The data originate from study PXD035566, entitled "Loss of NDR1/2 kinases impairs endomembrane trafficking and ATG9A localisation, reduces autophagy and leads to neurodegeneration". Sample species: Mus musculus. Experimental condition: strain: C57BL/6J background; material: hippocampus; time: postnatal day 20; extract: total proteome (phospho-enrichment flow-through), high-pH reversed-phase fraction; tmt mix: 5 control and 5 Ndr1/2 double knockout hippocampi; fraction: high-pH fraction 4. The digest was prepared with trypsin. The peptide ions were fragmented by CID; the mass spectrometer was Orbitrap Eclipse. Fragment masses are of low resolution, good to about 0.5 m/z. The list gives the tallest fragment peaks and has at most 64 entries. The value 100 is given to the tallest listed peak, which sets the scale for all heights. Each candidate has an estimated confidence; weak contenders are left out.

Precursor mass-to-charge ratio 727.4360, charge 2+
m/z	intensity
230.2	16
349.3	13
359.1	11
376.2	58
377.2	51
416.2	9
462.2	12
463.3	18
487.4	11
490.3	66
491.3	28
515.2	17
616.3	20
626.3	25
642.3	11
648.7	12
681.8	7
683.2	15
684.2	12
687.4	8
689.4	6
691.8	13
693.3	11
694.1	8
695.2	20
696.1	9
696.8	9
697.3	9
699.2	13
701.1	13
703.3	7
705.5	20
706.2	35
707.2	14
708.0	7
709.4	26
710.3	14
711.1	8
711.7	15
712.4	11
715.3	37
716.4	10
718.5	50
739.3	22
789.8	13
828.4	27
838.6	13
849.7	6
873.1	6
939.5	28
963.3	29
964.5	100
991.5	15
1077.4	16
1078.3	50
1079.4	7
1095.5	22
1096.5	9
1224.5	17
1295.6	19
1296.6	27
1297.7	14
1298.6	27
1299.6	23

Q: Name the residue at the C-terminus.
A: Residue: lysine (K).

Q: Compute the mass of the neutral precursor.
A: First m/z − 1.00728, then × 2: 1452.857 Da.

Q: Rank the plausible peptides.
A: (+229.16)-EGVTVLYSK(+229.16) (0.99)

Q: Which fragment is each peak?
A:
376.2: y1 +K(+229.16)
463.3: y2 +S
626.3: y3 +Y
739.3: y4 +L
838.6: y5 +V
939.5: y6 +T
1095.5: y8 +GV
359.1: b1 +(+229.16)-E
416.2: b2 +G
515.2: b3 +V
616.3: b4 +T
715.3: b5 +V
828.4: b6 +L
991.5: b7 +Y
1078.3: b8 +S
487.4: a3
687.4: a5
718.5: precursor-H2O++
716.4: b5 13C
1079.4: b8 13C
1096.5: y8 13C

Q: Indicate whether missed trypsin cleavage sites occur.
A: No site was missed.

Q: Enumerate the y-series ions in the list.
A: y1, y2, y3, y4, y5, y6 and y8.